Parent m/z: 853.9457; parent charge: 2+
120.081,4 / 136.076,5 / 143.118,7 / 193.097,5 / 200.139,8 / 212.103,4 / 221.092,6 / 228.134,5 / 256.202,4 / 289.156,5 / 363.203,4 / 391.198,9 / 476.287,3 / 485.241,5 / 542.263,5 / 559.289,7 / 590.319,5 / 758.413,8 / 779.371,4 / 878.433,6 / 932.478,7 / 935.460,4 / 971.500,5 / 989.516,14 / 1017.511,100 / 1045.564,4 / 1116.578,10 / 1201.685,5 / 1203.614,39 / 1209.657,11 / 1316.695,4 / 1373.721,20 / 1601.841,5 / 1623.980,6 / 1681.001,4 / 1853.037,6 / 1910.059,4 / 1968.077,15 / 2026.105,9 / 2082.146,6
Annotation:
1017.511 y8
1116.578 y9 +V
1203.614 y10 +S
1316.695 y11 +L
1373.721 y12 +G
221.092 b2 +GY
391.198 b4 +IG
193.097 a2
363.203 a4
212.103 internal PN
120.081 imm. F
136.076 imm. Y
Hits:
1) GYIGLSVPNFIQT[+27.9949]NR (outside chance, 35%)
Observed mass: 1705.877 Da

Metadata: Sample organism: Flavobacterium johnsoniae. Recorded for this sample: strain: CJ1827 (streptomycin-resistant derivative of ATCC 17061); material: cell lysate; medium: Casitone Yeast Extract (CYE); extract: anti-GFP co-immunoprecipitation after DSSO cross-linking. The protein sample was treated with trypsin for digestion. Recorded on Q Exactive Plus. Processing: isotope clusters collapsed and converted to charge 1; other peaks left as measured.